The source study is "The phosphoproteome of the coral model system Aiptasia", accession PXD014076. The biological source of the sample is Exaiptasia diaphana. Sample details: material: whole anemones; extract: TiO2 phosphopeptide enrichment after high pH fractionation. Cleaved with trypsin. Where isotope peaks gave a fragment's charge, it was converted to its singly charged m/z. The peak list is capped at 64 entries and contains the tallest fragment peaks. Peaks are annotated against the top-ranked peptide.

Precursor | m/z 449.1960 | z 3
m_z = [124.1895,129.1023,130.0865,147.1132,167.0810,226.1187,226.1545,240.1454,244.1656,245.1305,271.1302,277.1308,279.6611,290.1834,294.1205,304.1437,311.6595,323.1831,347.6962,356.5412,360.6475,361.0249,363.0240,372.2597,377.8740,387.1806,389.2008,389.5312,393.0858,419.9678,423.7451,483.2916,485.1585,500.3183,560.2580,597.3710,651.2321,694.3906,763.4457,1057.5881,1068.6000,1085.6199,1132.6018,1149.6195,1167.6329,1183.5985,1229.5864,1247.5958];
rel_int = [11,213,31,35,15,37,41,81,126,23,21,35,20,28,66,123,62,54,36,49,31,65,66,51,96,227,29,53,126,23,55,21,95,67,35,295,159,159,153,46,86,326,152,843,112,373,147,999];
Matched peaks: {"129.1023": "y1-H2O", "130.0865": "y1-NH3", "147.1132": "y1", "226.1545": "y2-H2O", "240.1454": "b2-CH4SO", "244.1656": "y2", "304.1437": "b2", "372.2597": "y3", "387.1806": "b3-H3PO4", "483.2916": "y4-NH3", "485.1585": "b3", "500.3183": "y4", "597.3710": "y5", "651.2321": "b5-H3PO4", "763.4457": "y7-H3PO4"}
Leading candidate: M[Oxidation]RT[Phospho]PS[Phospho]PQKPK
Confidence in the match: 0.99
PTMs: oxidation on M1, phosphorylation on T3 and phosphorylation on S5; Share of listed intensity explained: 29%; Cleavages seen: 7 of 9; Source protein: Cilia- and flagella-associated protein 126 (A0A913Y148); Position in protein: 100-109; Measured neutral mass: 1344.566 Da